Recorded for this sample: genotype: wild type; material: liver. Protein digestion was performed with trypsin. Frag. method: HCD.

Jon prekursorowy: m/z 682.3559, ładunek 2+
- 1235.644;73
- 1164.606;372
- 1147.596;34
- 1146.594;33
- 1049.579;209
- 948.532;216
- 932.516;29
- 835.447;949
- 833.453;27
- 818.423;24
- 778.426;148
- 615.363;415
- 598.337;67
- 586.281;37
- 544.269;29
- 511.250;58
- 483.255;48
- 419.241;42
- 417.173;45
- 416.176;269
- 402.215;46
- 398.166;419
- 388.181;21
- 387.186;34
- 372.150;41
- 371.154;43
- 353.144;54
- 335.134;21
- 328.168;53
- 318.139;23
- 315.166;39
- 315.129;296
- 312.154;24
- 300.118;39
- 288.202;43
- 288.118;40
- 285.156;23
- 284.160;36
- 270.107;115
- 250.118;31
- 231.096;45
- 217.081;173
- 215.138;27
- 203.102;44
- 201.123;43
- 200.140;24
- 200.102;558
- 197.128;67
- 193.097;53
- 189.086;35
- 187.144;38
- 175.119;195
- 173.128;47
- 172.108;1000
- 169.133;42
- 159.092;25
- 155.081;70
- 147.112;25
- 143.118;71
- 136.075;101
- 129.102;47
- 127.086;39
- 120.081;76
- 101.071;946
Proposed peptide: (cam)-AADTIGYPVMIR (85%); alternatively something else (15%)
Chemical formula: C60H98N16O18S
Precursor error: +0.5 ppm
Explained intensity: 86%
Cleavages seen: 10 of 11
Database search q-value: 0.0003
Observed mass: 1362.697 Da
Order not fixed by the main ion series: P8-V9
Fragment assignments:
175.12 y1
288.20 y2
419.24 y3
615.36 y5
778.43 y6
835.45 y7
948.53 y8
1049.58 y9
1164.61 y10
1235.64 y11
200.10 b2
315.13 b3
416.18 b4
586.28 b6
402.22 y3-17
598.34 y5-17
818.42 y7-17
1146.59 y10-18
398.17 b4-18
511.25 b5-18
101.07 a1
172.11 a2
388.18 a4
169.13 internal PV-28
187.14 internal TI-28
189.09 internal DT-28
197.13 internal PV
215.14 internal TI
217.08 internal DT
270.11 internal ADT-18
288.12 internal ADT
328.17 internal PVM
387.19 internal DTIG
136.08 imm(Y)
1147.60 y10-18 iso1